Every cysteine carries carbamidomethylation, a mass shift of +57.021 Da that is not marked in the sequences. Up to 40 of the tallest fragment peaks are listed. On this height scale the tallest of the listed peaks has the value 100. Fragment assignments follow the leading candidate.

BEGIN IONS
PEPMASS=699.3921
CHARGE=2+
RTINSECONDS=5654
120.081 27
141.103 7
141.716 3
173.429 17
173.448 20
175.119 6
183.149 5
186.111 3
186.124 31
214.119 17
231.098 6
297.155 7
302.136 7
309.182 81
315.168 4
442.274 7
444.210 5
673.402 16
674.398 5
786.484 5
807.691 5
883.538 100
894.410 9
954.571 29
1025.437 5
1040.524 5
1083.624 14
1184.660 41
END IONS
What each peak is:
y1	175.119
y6	673.402
y7	786.484
y8	883.538
y8++	442.274
y9	954.571
y10	1083.624
y11	1184.660
b2	214.119
b3	315.168
b4	444.210
b3-H2O	297.155
a2	186.124
internal-TE	231.098
internal-TEA	302.136
Candidates:
1. NVTEAPLGTVLQR - almost certain
Formula: C60H104N18O20 | Calculated monoisotopic mass: 1396.7674 Da | Error: +1.6 ppm | Bonds covered: 7 of 12 | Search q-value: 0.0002 | Species: Mus musculus | Precursor neutral mass: 1396.770 Da

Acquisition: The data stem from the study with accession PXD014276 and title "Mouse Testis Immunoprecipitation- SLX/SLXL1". Species: Mus musculus. Immunoprecipitation of SLX/SLXL1 from mouse testis lysate followed by mass spectrometry. Testes from wild type, Slx knockout, Slxl1 knockout and double knockout males were compared to identify interacting proteins. Sample conditions: material: testis lysate; treatment: SLX/SLXL1 antibody immunoprecipitation. Proteins were cut into peptides with trypsin. Spectra were acquired by HCD fragmentation.